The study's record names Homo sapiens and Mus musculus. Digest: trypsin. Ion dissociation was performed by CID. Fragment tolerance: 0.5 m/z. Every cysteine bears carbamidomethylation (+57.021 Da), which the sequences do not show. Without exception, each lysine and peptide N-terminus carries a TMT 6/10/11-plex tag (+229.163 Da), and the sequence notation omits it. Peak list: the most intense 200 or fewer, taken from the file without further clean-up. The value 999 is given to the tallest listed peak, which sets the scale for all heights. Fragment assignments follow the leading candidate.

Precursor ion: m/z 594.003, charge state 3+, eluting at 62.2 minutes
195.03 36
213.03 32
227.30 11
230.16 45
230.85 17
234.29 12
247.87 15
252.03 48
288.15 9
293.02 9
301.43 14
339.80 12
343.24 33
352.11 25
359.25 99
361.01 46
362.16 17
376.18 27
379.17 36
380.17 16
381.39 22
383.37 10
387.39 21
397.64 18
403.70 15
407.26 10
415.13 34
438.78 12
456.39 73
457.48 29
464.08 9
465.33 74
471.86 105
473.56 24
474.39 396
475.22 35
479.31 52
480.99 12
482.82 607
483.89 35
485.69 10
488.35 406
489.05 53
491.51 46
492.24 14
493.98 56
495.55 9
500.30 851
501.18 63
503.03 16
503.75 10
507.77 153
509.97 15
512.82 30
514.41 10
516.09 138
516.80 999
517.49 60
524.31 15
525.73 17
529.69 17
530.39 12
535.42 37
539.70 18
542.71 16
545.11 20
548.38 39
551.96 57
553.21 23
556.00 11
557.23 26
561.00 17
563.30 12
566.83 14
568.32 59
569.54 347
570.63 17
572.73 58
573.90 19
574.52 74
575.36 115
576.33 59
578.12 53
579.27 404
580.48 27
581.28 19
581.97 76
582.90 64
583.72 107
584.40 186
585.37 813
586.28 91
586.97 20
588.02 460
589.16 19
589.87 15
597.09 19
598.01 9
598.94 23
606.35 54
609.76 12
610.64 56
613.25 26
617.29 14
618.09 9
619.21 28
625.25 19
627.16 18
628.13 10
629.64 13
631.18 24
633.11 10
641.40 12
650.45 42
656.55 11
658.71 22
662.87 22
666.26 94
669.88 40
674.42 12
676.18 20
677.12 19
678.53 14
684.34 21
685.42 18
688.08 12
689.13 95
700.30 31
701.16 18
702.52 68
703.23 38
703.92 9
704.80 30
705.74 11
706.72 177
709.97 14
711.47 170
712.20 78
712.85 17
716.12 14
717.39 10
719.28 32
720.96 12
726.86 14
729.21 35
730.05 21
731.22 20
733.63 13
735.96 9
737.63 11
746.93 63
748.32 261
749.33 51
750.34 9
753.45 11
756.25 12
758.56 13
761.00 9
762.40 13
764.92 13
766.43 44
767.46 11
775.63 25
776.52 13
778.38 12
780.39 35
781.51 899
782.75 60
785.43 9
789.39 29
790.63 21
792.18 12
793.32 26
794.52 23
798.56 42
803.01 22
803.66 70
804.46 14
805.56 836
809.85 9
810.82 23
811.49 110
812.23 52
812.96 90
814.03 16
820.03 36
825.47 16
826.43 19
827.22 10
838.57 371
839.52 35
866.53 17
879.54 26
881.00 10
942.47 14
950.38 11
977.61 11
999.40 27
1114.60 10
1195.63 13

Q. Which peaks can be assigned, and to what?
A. 359.25: y(3), 488.35: y(4), 585.37: y(5), 748.32: y(6), 805.56: y(7), 471.86: y(8)++, 500.30: y(9)++, 606.35: y(11)++, 662.87: y(12)++, 343.24: b(1), 456.39: b(2), 569.54: b(3), 781.51: b(5), 838.57: b(6), 516.80: b(8)++, 711.47: b(11)++, 746.93: b(12)++, 568.32: y(5)-NH3, 507.77: b(8)-H2O++, 588.02: prec-H2O+++, 457.48: b(2) M+1, 570.63: b(3) M+1, 586.28: y(5) M+1, 749.33: y(6) M+1, 839.52: b(6) M+1

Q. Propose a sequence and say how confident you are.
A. LLLPDGHGYPEALR (prob. 0.99)

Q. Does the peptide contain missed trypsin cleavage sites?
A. Missed sites: 0.

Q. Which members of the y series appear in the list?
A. y3, y4, y5, y6, y7, y8, y9, y11 and y12.